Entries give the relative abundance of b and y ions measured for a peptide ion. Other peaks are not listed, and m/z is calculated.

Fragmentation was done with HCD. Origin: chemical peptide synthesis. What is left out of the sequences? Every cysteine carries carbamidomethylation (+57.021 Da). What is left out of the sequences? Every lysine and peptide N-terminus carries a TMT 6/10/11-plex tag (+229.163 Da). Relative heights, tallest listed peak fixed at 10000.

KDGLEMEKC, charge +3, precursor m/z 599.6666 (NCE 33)
179.048: 2200 <y1>, 294.218: 600 <b1++>, 351.731: 10000 <b2++>, 380.242: 1200 <b3++>, 398.698: 200 <y4++>, 436.784: 1700 <b4++>,
501.305: 4399 <b5++>, 536.306: 1801 <y2>, 566.825: 1100 <b6++>, 587.428: 300 <b1>, 631.347: 1899 <b7++>, 665.349: 1300 <y3>,
702.455: 400 <b2>, 796.389: 1801 <y4>, 809.976: 300 <b8++>, 925.432: 800 <y5>, 1001.603: 300 <b5>, 1038.516: 200 <y6>,
1095.538: 1899 <y7>, 1210.565: 200 <y8>, 1261.686: 200 <b7>

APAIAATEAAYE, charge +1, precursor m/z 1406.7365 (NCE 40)
301.207: 10000 <b1>, 311.124: 200 <y2>, 398.260: 2800 <b2>, 469.297: 7900 <b3>, 582.381: 4500 <b4>, 653.418: 3000 <b5>,
724.456: 1400 <b6>, 825.503: 600 <b7>, 954.546: 500 <b8>, 1025.583: 200 <b9>

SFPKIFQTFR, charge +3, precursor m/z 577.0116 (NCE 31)
175.119: 8301 <y1>, 317.202: 2500 <b1>, 322.187: 900 <y2>, 423.235: 600 <y3>, 459.794: 5000 <b4++>, 464.271: 3601 <b2>,
516.336: 7100 <b5++>, 551.294: 1000 <y4>, 584.856: 300 <y7++>, 589.871: 6099 <b6++>, 633.382: 8198 <y8++>, 653.900: 8301 <b7++>,
698.362: 1801 <y5>, 704.424: 10000 <b8++>, 706.916: 4600 <y9++>, 777.958: 8799 <b9++>, 811.446: 1000 <y6>

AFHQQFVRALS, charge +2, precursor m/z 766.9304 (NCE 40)
110.071: 3101 <imm H>, 301.207: 10000 <b1>, 421.230: 9102 <b5++>, 448.276: 6201 <b2>, 494.764: 3899 <b6++>, 585.335: 6499 <b3>,
622.349: 3701 <b8++>, 692.409: 1700 <y6>, 713.393: 3401 <b4>, 714.409: 1300 <b10++>, 820.468: 1300 <y7>, 841.452: 2000 <b5>,
948.526: 2300 <y8>, 988.520: 1200 <b6>, 1085.585: 2900 <y9>, 1232.653: 1801 <y10>

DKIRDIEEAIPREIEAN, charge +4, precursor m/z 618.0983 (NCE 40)
133.061: 10000 <y1>, 204.098: 1600 <y2>, 324.552: 500 <b4+++>, 345.197: 1400 <b1>, 351.731: 400 <b2++>, 362.894: 3999 <b5+++>,
400.589: 300 <b6+++>, 408.273: 400 <b3++>, 443.603: 2300 <b7+++>, 486.617: 4900 <b8+++>, 510.296: 4299 <b9+++>, 543.837: 2400 <b5++>,
547.991: 1500 <b10+++>, 600.379: 300 <b6++>, 632.375: 2000 <b12+++>, 664.901: 1899 <b7++>, 675.390: 2200 <b13+++>, 709.065: 100 <y16+++>,
713.084: 1600 <b14+++>, 729.422: 6299 <b8++>, 756.098: 6201 <b15+++>, 764.940: 6802 <b9++>, 779.777: 1100 <b16+++>, 821.482: 2600 <b10++>,
828.421: 3000 <y7>, 1012.542: 400 <y9>, 1141.585: 200 <y10>

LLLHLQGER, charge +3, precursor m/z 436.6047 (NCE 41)
175.119: 2700 <y1>, 304.162: 200 <y2>, 343.254: 6802 <b1>, 353.744: 300 <b4++>, 361.183: 1300 <y3>, 370.196: 300 <y6++>,
456.338: 10000 <b2>, 489.242: 2200 <y4>, 569.422: 5400 <b3>, 602.326: 3101 <y5>, 706.481: 300 <b4>, 739.385: 700 <y6>,
852.469: 200 <y7>

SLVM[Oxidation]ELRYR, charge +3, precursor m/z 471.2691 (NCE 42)
175.119: 5000 <y1>, 247.645: 200 <y3++>, 304.187: 7002 <y4++>, 317.202: 5601 <b1>, 338.182: 2500 <y2>, 368.709: 600 <y5++>,
430.286: 10000 <b2>, 494.283: 200 <y3>, 529.355: 3899 <b3>, 537.813: 100 <b7++>, 607.367: 400 <y4>, 676.390: 400 <b4>,
736.410: 200 <y5>, 918.517: 100 <b6>

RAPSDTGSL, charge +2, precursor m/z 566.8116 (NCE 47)
132.102: 2500 <y1>, 219.134: 1801 <y2>, 321.200: 700 <b4++>, 378.714: 10000 <b5++>, 386.271: 1500 <b1>, 429.238: 600 <b6++>,
457.308: 400 <b2>, 457.748: 800 <b7++>, 501.264: 300 <b8++>, 641.393: 400 <b4>, 676.315: 100 <y7>, 756.420: 2200 <b5>,
857.468: 200 <b6>, 914.489: 200 <b7>

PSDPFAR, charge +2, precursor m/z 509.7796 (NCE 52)
175.119: 10000 <y1>, 246.156: 1500 <y2>, 327.223: 100 <b1>, 393.224: 500 <y3>, 414.255: 1801 <b2>, 490.277: 9302 <y4>,
529.282: 7402 <b3>, 626.335: 300 <b4>

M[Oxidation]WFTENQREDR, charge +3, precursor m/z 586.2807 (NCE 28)
175.119: 10000 <y1>, 290.146: 7700 <y2>, 352.178: 700 <y5++>, 377.206: 900 <b1>, 409.199: 6499 <y6++>, 419.188: 800 <y3>,
473.720: 1100 <y7++>, 563.285: 1200 <b2>, 597.779: 900 <y9++>, 669.827: 400 <b8++>, 690.818: 1300 <y10++>, 703.348: 800 <y5>,
710.353: 800 <b3>, 734.348: 6001 <b9++>, 791.862: 8101 <b10++>, 811.401: 400 <b4>, 940.444: 1100 <b5>

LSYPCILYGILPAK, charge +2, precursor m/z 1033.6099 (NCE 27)
343.254: 2100 <b1>, 376.276: 1700 <y1>, 430.286: 1700 <b2>, 447.313: 100 <y2>, 544.366: 10000 <y3>, 593.350: 5601 <b3>,
657.450: 2800 <y4>, 690.402: 100 <b4>, 737.439: 300 <y11++>, 770.534: 400 <y5>, 818.970: 200 <y12++>, 827.555: 1801 <y6>,
850.433: 400 <b5>, 963.517: 1000 <b6>, 990.619: 1100 <y7>, 1076.601: 900 <b7>, 1103.703: 700 <y8>, 1239.665: 600 <b8>,
1296.686: 300 <b9>, 1409.770: 600 <b10>, 1473.870: 1100 <y11>, 1522.854: 900 <b11>

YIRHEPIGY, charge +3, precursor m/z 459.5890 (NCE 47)
182.081: 10000 <y1>, 239.103: 1600 <y2>, 331.713: 5801 <b3++>, 393.234: 7202 <b1>, 400.242: 2700 <b4++>, 464.764: 1899 <b5++>,
506.318: 4399 <b2>, 513.290: 900 <b6++>, 662.419: 3799 <b3>, 799.478: 300 <b4>, 928.520: 300 <b5>

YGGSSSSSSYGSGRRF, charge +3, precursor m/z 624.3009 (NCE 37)
166.086: 625 <y1>, 239.648: 417 <y3++>, 268.159: 833 <y4++>, 311.675: 833 <y5++>, 322.187: 2083 <y2>, 340.185: 1042 <y6++>,
393.234: 4167 <b1>, 421.717: 2083 <y7++>, 450.255: 1250 <b2>, 465.233: 1876 <y8++>, 507.276: 3333 <b3>, 508.749: 1876 <y9++>,
552.265: 1459 <y10++>, 594.308: 7291 <b4>, 595.781: 1250 <y11++>, 639.297: 1250 <y12++>, 679.363: 2500 <y6>, 681.341: 9376 <b5>,
682.813: 1042 <y13++>, 711.324: 1459 <y14++>, 739.835: 10000 <y15++>, 768.373: 7709 <b6>, 775.358: 3751 <b14++>, 855.405: 4376 <b7>,
929.459: 1250 <y8>, 942.437: 3333 <b8>, 1016.491: 625 <y9>, 1029.469: 4376 <b9>